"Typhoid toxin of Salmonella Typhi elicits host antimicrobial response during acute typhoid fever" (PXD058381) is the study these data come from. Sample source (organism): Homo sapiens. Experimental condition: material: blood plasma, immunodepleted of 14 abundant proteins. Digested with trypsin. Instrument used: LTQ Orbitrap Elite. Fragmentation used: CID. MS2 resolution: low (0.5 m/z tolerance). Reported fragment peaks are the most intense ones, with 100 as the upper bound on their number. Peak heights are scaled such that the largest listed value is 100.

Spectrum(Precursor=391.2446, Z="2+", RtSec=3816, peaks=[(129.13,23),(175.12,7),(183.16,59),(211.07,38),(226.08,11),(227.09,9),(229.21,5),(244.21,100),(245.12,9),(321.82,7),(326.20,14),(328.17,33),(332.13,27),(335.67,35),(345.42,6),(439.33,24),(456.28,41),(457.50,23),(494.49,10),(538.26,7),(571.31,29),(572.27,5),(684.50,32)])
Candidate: PLDLVPK
Confidence: 0.99
Also possible: none close
Chemical formula: C37H64N8O10
Error: +0.1 ppm
Bond coverage: 5 of 6
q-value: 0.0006
Protein: Complement C5 (C5, P01031)
Protein's organism: Homo sapiens
Neutral mass: 780.475 Da
Annotation: y1-H2O = 129.13 | a2 = 183.16 | b2 = 211.07 | y2-H2O = 226.08 | y2 = 244.21 | b3 = 326.20 | b4 = 439.33 | y4 = 456.28 | b5 = 538.26 | y5 = 571.31 | y5+i = 572.27 | y6 = 684.50